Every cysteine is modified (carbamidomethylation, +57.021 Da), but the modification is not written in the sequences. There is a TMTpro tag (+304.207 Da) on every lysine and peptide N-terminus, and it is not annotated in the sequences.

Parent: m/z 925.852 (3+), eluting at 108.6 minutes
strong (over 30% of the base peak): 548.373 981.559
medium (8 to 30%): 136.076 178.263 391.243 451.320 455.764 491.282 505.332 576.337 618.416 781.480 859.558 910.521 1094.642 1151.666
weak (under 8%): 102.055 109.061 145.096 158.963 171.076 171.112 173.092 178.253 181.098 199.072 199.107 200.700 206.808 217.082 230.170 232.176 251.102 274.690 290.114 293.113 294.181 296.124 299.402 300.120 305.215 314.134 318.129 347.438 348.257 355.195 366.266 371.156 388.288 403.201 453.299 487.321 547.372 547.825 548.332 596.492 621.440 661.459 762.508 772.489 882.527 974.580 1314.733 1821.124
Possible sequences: {"SLLYEAIGYSETAVDPTLPK": "99%"}
Mods: only the fixed ones
Intensity explained: 74%
Organism: Mus musculus
Ion assignments:
548.373 → y2
981.559 → b6
859.558 → y5
618.416 → b3
910.521 → b5
1094.642 → b7
136.076 → Y immonium
781.480 → b4
1151.666 → b8
451.320 → y1
505.332 → b2
661.459 → y3
300.120 → SET-18 internal
974.580 → y6
181.098 → PT-18 internal
305.215 → tag ion
296.124 → DPT-18 internal
318.129 → SET internal
293.113 → YE internal
274.690 → y2(2+)
1314.733 → b9
199.107 → PT internal
171.112 → IG internal
762.508 → y4
217.082 → SE internal
314.134 → DPT internal
102.055 → E immonium
882.527 → a5
487.321 → b2-18
251.102 → YS internal
199.072 → SE-18 internal
145.096 → TA-28 internal
173.092 → TA internal

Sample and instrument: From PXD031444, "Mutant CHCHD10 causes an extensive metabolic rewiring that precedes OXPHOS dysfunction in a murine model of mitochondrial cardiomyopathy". The sample was obtained from Mus musculus. Peptides were generated by digestion with trypsin. Acquired on Orbitrap Fusion Lumos with HCD.